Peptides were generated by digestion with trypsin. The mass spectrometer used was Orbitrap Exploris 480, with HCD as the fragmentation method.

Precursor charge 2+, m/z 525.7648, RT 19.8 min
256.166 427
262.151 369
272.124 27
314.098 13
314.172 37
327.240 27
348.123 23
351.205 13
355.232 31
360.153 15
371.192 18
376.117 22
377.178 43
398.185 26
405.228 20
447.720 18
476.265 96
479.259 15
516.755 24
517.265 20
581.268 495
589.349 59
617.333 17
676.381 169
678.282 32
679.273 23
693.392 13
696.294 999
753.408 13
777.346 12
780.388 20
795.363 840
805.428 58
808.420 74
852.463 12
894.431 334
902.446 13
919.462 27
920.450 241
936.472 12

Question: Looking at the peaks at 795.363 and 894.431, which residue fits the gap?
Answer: The separation is 99.068, consistent with valine (V) at residue mass 99.068.

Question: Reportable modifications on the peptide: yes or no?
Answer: Modifications to report: none.

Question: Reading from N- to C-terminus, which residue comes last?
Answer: Arginine (R)

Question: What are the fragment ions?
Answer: 256.166: b3, 262.151: y2, 272.124: int(VDG), 314.172: int(VVD), 327.240: a4, 355.232: b4, 360.153: y3-NH3, 371.192: int(VVDG), 377.178: y3, 398.185: y7++, 447.720: y8++, 516.755: p-H2O++, 581.268: y5, 678.282: y6-H2O, 679.273: y6-NH3, 696.294: y6, 777.346: y7-H2O, 795.363: y7, 894.431: y8

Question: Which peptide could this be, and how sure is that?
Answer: GVVVDGFDSR (prob. 0.99)
Probably co-isolated: LQDTIQGFK [z=2] - 351.205: y3, 479.259: y4, 693.392: y6, 808.420: y7, 936.472: y8